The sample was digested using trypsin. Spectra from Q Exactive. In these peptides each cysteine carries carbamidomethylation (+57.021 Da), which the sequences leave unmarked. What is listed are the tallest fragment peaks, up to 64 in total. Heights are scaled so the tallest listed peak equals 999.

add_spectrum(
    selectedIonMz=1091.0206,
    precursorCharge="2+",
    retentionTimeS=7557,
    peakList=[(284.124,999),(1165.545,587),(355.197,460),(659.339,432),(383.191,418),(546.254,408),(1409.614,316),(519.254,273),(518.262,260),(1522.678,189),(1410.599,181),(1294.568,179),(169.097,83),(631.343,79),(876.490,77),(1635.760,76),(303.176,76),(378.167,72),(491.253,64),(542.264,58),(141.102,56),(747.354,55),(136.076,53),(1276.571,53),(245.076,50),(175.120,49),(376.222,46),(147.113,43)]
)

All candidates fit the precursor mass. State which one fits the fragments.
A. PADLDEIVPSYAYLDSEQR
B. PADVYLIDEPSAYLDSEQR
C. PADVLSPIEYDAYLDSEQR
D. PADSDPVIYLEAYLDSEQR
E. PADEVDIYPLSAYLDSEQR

The peptide is PADVYLIDEPSAYLDSEQR (B). Matched b and y ions stand at 6 for A, 14 for B, 7 for C, 6 for D and 6 for E.

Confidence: 0.99
Annotation: imm(Y) (136.076) | a2 (141.102) | b2 (169.097) | y1 (175.120) | internal DE (245.076) | b3 (284.124) | y2 (303.176) | a4 (355.197) | internal VYL (376.222) | internal DVY (378.167) | b4 (383.191) | a5 (518.262) | y4 (519.254) | b5 (546.254) | a6 (631.343) | b6 (659.339) | y6 (747.354) | y10 (1165.545) | y11-H2O (1276.571) | y11 (1294.568) | y12 (1409.614) | y13 (1522.678) | y14 (1635.760)